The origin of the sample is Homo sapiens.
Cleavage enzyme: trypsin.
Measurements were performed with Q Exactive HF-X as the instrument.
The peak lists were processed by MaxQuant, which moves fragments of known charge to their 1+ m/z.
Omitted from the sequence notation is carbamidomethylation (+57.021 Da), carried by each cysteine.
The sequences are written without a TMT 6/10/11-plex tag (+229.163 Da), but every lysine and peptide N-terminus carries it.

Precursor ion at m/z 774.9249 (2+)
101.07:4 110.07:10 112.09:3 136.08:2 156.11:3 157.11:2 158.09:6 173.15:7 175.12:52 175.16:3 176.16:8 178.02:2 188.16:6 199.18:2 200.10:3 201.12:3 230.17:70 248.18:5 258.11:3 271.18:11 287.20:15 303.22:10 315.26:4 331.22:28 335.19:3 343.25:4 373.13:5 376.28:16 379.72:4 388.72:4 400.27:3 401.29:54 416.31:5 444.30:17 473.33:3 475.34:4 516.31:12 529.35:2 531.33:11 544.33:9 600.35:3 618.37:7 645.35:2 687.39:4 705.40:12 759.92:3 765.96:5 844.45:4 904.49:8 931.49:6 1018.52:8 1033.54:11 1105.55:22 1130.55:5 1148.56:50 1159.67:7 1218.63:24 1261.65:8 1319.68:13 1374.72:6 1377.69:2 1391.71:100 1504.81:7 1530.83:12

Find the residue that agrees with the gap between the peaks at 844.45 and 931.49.
Gap: 87.04 | Match: serine (S) | Residue mass: 87.03

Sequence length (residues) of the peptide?
The peptide has 12 residues.

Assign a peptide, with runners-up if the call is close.
TLSSSAQEDIIR (firm, 99%)

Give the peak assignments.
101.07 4 immonium Q
110.07 10 ?
112.09 3 immonium R-NH3
136.08 2 ?
156.11 3 ?
157.11 2 y1-H2O
158.09 6 y1-NH3
173.15 7 ?
175.12 52 y1
175.16 3 ?
176.16 8 ?
178.02 2 ?
188.16 6 ?
199.18 2 ?
200.10 3 internal AQ
201.12 3 internal LS
230.17 70 whole tag
248.18 5 ?
258.11 3 internal QE
271.18 11 y2-NH3
287.20 15 ?
303.22 10 a1
315.26 4 ?
331.22 28 b1
335.19 3 ?
343.25 4 ?
373.13 5 internal QED
376.28 16 ?
379.72 4 ?
388.72 4 ?
400.27 3 ?
401.29 54 y3
416.31 5 a2
444.30 17 b2
473.33 3 ?
475.34 4 ?
516.31 12 y4
529.35 2 ?
531.33 11 b3
544.33 9 ?
600.35 3 b4-H2O
618.37 7 b4
645.35 2 y5
687.39 4 b5-H2O
705.40 12 b5
759.92 3 ?
765.96 5 ?
844.45 4 y7
904.49 8 b7
931.49 6 y8
1018.52 8 y9
1033.54 11 b8
1105.55 22 y10
1130.55 5 b9-H2O
1148.56 50 b9
1159.67 7 ?
1218.63 24 y11
1261.65 8 b10
1319.68 13 ?
1374.72 6 b11
1377.69 2 ?
1391.71 100 ?
1504.81 7 ?
1530.83 12 ?